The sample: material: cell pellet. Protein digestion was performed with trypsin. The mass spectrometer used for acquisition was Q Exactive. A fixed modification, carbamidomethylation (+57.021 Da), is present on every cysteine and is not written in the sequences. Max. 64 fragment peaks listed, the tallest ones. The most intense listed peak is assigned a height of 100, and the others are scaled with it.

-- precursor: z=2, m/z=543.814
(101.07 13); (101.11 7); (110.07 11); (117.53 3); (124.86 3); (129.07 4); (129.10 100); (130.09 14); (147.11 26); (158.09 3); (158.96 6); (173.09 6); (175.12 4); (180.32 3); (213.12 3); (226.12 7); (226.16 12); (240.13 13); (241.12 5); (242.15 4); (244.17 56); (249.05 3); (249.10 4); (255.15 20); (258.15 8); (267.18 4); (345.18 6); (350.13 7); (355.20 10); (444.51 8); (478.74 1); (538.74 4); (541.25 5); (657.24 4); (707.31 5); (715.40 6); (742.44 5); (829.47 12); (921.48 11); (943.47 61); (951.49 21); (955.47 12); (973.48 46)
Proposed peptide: KETAATLQPK, probability 90%
Calculated mass: 1085.6081 Da; Bond coverage: 4 of 9; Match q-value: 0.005; Protein match: Xaa-Pro aminopeptidase (HMPREF9195_01675, A0AA87NM14); Position in protein: 374-383; Observed mass: 1085.613 Da; Stretches of unproven order: K1-E2, T3-L7
Annotation:
  147.11 y1
  244.17 y2
  829.47 y8
  258.15 b2
  715.40 b7
  129.10 y1-H2O
  130.09 y1-NH3
  226.16 y2-H2O
  355.20 y3-NH3
  240.13 b2-H2O
  241.12 b2-NH3
  101.11 a1
  345.18 int TAAT
  101.07 Q immonium